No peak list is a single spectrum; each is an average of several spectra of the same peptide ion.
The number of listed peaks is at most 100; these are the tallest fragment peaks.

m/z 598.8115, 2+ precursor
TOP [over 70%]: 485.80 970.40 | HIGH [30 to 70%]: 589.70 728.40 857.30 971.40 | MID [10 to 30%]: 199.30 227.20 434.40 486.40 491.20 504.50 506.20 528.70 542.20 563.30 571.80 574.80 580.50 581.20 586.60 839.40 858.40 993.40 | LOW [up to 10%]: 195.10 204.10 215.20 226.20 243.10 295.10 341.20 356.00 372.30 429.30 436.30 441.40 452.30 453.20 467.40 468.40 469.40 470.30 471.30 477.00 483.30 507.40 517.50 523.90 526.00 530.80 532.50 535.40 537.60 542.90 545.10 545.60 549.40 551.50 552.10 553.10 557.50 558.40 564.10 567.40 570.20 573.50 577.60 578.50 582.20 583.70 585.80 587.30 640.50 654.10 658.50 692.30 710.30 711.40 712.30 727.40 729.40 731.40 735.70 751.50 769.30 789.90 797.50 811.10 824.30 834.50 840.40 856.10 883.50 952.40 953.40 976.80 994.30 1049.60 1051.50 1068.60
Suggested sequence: LILEEEEHGK 0.99
Calculated mass: 1195.6085 Da
Share of listed intensity explained: 53%
Residues the ladder does not order: G9-K10
Matched peaks: y2 (204.10), y3 (341.20), y4 (470.30), y6 (728.40), y7 (857.30), y8 (970.40), y8(2+) (485.80), y9(2+) (542.20), b2 (227.20), b4 (469.40), b6 (727.40), b8 (993.40), y4-NH3 (453.20), y5-H2O (581.20), y6-H2O (710.30), y8-H2O (952.40), y7-H2O or b7-NH3 (839.40), precursor-H2O(2+) (589.70), y4+i (471.30), y6-H2O+i (711.40), y6+i (729.40), y7+i (858.40), y8+i (971.40), b8+i (994.30)

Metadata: Organism(s): Schizosaccharomyces pombe. Fragmentation technique: CID. Fragment tolerance: 0.5 m/z.